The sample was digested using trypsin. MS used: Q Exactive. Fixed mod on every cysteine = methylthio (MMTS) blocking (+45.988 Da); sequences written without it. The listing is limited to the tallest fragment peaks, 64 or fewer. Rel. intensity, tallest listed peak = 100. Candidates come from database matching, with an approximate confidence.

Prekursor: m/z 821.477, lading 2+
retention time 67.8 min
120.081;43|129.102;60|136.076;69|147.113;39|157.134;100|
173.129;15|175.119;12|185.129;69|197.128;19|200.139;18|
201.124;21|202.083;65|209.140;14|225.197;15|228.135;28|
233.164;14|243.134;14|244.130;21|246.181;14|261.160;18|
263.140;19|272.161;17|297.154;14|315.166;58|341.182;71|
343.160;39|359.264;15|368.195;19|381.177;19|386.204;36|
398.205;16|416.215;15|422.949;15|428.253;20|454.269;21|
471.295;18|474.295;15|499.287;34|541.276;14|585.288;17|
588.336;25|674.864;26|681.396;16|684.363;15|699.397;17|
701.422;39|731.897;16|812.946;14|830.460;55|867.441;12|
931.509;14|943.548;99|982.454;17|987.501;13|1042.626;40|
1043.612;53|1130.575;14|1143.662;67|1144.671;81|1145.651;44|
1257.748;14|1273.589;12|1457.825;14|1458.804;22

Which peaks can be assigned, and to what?
147.113 y1 +K; 246.181 y2 +V; 359.264 y3 +L; 474.295 y4 +D; 588.336 y5 +N; 701.422 y6 +L; 830.460 y7 +E; 943.548 y8 +L; 1042.626 y9 +V; 1143.662 y10 +T; 1457.825 y13 +SNL; 185.129 b2 +AI; 272.161 b3 +S; 386.204 b4 +N; 499.287 b5 +L; 699.397 b7 +TV; 129.102 y1-H2O; 368.195 b4-H2O; 681.396 b7-H2O; 157.134 a2; 471.295 a5; 297.154 int. ISN-H2O; 315.166 int. ISN; 343.160 int. LND; 416.215 int. SNLT; 428.253 int. ISNL; 1144.671 y10 isotope

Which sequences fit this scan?
AISNLTVLELNDLVK
Confidence in the match: 0.99

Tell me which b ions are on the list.
b2, b3, b4, b5 and b7.